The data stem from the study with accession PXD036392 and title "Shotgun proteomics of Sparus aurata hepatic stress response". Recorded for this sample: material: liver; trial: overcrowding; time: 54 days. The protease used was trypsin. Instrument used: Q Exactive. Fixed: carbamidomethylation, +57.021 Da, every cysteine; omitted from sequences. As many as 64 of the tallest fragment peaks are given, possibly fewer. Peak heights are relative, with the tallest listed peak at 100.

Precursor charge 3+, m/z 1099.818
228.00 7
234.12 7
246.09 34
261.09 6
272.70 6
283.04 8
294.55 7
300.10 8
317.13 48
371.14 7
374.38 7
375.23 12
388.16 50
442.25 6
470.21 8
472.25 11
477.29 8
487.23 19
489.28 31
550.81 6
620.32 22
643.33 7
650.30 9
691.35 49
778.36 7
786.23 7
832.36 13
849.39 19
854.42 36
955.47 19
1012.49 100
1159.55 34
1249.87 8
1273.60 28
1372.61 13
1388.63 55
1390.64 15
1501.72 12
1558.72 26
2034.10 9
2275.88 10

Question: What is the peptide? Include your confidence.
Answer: NMAAVYQAMMEAGQDQGIDNFGTYAMNSLR
Match probability: 99%
Close rivals: -

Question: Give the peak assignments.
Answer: b2 = 246.09, internal ME = 261.09, b3-NH3 = 300.10, b3 = 317.13, b4-NH3 = 371.14, y3 = 375.23, b4 = 388.16, b5-NH3 = 470.21, y4-NH3 = 472.25, b5 = 487.23, y4 = 489.28, y5 = 620.32, b6 = 650.30, y6 = 691.35, b7 = 778.36, b8-NH3 = 832.36, b8 = 849.39, y7 = 854.42, y8 = 955.47, y9 = 1012.49, y10 = 1159.55, y11 = 1273.60, y12 = 1388.63, y13 = 1501.72, y14 = 1558.72

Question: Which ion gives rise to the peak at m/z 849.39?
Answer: m/z 849.39 is b8: the first 8 residues (NMAAVYQA), charge 1+.

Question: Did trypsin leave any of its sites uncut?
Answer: It has none.

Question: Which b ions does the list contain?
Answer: b2, b3, b4, b5, b6, b7 and b8.